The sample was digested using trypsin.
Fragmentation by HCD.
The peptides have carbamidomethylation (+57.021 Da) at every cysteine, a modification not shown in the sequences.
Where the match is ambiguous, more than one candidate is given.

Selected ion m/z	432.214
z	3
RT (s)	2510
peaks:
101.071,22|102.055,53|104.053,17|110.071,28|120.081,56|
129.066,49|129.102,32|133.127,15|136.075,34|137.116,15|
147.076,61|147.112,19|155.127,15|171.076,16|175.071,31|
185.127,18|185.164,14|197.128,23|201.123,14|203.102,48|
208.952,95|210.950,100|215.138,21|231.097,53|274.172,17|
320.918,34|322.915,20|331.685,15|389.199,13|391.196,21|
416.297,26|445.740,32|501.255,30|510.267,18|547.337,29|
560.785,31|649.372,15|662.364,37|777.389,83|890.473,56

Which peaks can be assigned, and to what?
immonium E 102.055; immonium M 104.053; y1-18 129.102; a2 147.076; y1 147.112; b2 175.071; y4^2 274.172; y5^2 331.685; y6^2 389.199; y3 416.297; y7^2 445.740; y8-18^2 501.255; y8^2 510.267; y4 547.337; y9^2 560.785; y5 662.364; y6 777.389; y7 890.473

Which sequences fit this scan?
SSTEIDDMLRK, probability 99%

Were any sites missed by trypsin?
It contains 1, located after R10.

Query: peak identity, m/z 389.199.
m/z 389.199 corresponds to y6^2, i.e. the last 6 residues (DDMLRK), charge 2+.